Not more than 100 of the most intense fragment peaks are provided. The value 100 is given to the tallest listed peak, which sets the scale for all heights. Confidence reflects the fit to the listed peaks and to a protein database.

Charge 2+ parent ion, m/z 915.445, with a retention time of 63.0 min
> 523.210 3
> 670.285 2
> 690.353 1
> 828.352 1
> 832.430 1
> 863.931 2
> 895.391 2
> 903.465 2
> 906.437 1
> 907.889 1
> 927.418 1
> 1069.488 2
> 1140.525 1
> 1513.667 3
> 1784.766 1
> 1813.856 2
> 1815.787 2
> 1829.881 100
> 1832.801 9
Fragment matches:
| m/z | ion |
|---|---|
| 690.35 | y6 |
| 832.43 | y8 |
| 903.47 | y9 |
| 828.35 | b8 |
| 927.42 | b9 |
| 1069.49 | b11 |
| 1140.53 | b12 |
| 1513.67 | b15 |
| 906.44 | precursor-H2O 2+ |
| 1829.88 | precursor |
Candidate sequences:
1. STAPDMQPVAAAC(cam)NVAVK, very likely
PTMs: carbamidomethylation on C13
Calculated mass: 1828.8812 Da
Intensity explained: 83%
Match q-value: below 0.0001
Observed mass: 1828.875 Da
Order taken from the database: S1-P8, C13-V15, A16-K18

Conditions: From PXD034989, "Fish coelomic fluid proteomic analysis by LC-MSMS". Proteolysis was carried out with trypsin. The instrument was timsTOF Pro.